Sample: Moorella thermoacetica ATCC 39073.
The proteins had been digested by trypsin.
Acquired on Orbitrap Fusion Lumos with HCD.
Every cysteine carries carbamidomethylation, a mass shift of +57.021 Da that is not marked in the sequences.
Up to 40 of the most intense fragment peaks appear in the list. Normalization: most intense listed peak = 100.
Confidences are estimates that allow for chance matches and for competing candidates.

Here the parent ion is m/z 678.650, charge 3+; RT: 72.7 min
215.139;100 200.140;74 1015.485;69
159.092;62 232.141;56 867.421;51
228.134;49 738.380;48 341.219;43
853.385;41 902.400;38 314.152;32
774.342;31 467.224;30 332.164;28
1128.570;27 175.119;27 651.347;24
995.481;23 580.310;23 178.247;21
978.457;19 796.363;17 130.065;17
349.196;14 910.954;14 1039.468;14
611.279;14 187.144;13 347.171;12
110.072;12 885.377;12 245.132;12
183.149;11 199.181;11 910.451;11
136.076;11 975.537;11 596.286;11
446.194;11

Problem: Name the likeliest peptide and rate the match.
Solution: PVHFDAEGWQESAIYER (near certain, 99%)

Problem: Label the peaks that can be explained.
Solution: 110.072 is imm. H, 136.076 is imm. Y, 159.092 is imm. W, 175.119 is y1, 467.224 is y3, 580.310 is y4, 596.286 is b5, 611.279 is y10-NH3++, 651.347 is y5, 738.380 is y6, 796.363 is b7, 853.385 is b8, 867.421 is y7, 978.457 is y8-NH3, 995.481 is y8, 1039.468 is b9

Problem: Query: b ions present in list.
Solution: b5, b7, b8 and b9.

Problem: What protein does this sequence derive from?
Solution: 5-oxoprolinase (ATP-hydrolyzing) (Moth_1967, Q2RH24), residues 623 to 639 (not unique: other genes encoding it, 1).